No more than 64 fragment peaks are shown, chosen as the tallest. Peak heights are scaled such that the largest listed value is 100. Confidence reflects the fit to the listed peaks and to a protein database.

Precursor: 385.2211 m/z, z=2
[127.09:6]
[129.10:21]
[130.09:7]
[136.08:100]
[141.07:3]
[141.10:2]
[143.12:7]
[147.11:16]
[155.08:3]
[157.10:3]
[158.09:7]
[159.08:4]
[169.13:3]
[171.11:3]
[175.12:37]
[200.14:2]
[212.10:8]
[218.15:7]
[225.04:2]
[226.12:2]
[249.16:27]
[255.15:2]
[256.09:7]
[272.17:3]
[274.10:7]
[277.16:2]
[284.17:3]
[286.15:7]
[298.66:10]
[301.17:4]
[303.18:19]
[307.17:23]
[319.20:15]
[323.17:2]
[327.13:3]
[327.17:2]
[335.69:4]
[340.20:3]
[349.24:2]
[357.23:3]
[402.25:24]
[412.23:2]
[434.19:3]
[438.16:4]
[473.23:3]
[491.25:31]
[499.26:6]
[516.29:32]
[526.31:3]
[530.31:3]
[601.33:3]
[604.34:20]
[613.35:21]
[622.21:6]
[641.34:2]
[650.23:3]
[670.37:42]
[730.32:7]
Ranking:
#1 VGPNVQR (99%)
Modified residues: none
Chemical formula: C32H56N12O10
Precursor error: +4.4 ppm
Share of listed intensity explained: 46%
Bond coverage: 6 of 6
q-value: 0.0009
Precursor neutral mass: 768.428 Da
Peak assignments: {"127.09": "internal-GP-CO", "129.10": "a2", "155.08": "internal-GP", "157.10": "b2", "158.09": "y1-NH3", "175.12": "y1", "212.10": "internal-PN", "286.15": "y2-NH3", "298.66": "y5-NH3^2+", "303.18": "y2", "307.17": "y5^2+", "327.17": "y6-NH3^2+", "335.69": "y6^2+", "402.25": "y3", "499.26": "y4-NH3", "516.29": "y4", "613.35": "y5", "670.37": "y6"}

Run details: Derived from Arabidopsis thaliana. Proteins were proteolysed with trypsin. Measurements were performed with Q Exactive as the instrument.